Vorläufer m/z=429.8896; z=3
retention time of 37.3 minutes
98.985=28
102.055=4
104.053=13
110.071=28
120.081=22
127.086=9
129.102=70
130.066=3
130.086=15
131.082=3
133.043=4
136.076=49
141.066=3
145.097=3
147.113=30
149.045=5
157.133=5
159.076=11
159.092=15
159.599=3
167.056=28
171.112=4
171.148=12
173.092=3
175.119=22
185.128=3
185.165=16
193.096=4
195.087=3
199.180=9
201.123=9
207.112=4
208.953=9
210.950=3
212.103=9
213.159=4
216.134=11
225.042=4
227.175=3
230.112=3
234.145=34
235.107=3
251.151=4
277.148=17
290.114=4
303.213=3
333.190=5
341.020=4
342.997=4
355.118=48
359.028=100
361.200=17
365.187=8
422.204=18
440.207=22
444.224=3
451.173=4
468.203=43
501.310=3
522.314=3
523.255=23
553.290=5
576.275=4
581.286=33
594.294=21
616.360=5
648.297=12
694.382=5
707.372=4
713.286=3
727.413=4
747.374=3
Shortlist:
#1 C(+57.02)GHLIIATGMSK (confidence 0.99)
PTMs: carbamidomethylation on C1; Formula: C54H94N16O16S2; Precursor mass error: -0.4 ppm; Explained intensity: 47%; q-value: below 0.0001; Protein match: Uncharacterized protein (DPMN_041224, A0A9D4CWU0); Location: 166-177; Organism: Dreissena polymorpha
What each peak is: immonium M 104.053, immonium H 110.071, y1-H2O 129.102, y1-NH3 130.086, a1 133.043, y1 147.113, internal-ATG-H2O 212.103, y2-H2O 216.134, internal-ATG 230.112, y2 234.145, b3 355.118, y3 365.187, y4 422.204, a4 440.207, b4 468.203, y5 523.255, a5 553.290, y6-H2O 576.275, b5 581.286, y6 594.294, y7 707.372

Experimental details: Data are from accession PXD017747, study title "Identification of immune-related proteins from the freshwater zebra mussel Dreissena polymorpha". The sample is from Dreissena polymorpha. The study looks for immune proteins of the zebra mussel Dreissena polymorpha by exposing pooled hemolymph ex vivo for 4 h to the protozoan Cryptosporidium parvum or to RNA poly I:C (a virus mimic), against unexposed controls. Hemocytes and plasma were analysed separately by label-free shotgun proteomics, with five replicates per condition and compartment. Proteins were proteolysed with trypsin. Source instrument: Q Exactive HF.